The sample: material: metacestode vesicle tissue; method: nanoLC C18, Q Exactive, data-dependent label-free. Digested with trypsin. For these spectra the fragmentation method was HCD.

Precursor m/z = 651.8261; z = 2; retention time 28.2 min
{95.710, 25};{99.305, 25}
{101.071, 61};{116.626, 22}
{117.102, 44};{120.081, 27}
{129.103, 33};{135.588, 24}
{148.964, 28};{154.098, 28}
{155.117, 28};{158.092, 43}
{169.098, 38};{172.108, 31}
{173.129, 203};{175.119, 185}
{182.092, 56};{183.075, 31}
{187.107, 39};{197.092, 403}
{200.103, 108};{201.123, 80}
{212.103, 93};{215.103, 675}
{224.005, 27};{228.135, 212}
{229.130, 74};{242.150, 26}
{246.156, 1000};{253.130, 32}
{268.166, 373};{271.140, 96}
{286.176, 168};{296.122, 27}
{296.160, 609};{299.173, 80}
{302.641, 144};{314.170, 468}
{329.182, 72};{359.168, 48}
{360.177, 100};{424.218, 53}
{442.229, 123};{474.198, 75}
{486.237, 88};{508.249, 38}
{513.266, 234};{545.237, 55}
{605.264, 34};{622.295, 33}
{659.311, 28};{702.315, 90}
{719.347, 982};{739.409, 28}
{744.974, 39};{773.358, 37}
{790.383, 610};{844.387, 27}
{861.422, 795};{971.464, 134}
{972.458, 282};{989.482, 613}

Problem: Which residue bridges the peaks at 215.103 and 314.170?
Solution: Here the gap is 99.067, a match for valine (V) with its residue mass of 99.068.

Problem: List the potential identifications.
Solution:
- [Acetyl]-ATVQAAPNFDAR	near certain, 99%

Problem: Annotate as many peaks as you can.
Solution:
246.156 y2
719.347 y6
861.422 y8
215.103 b2
989.482 y9
790.383 y7
296.160 b3-H2O
314.170 b3
197.092 b2-H2O
972.458 y9-NH3
513.266 b5
228.135 int. VQ
173.129 int. TV-CO
175.119 y1
286.176 a3
971.464 y9-H2O
442.229 b4
200.103 int. QA
360.177 y6++
271.140 int. QAA
212.103 int. PN
702.315 y6-NH3
486.237 y9-H2O++
201.123 int. TV
299.173 int. VQA
474.198 int. PNFD
229.130 y2-NH3
329.182 int. TVQ
101.071 immonium Q
545.237 int. PNFDA
424.218 b4-H2O
158.092 y1-NH3
187.107 a2
508.249 y4
169.098 int. AP
773.358 y7-NH3
605.264 y5-NH3
622.295 y5
172.108 int. QA-CO
120.081 immonium F
844.387 y8-NH3

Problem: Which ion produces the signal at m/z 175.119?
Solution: The identity of the m/z 175.119 peak is y1: the last residue (R), charge 1+.

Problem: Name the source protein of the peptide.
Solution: Annexin (EmuJ_000244000, A0A087W210), residues 2 to 13.

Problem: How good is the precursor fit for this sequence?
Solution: The deviation from the calculated m/z of 651.8255 is +0.9 ppm.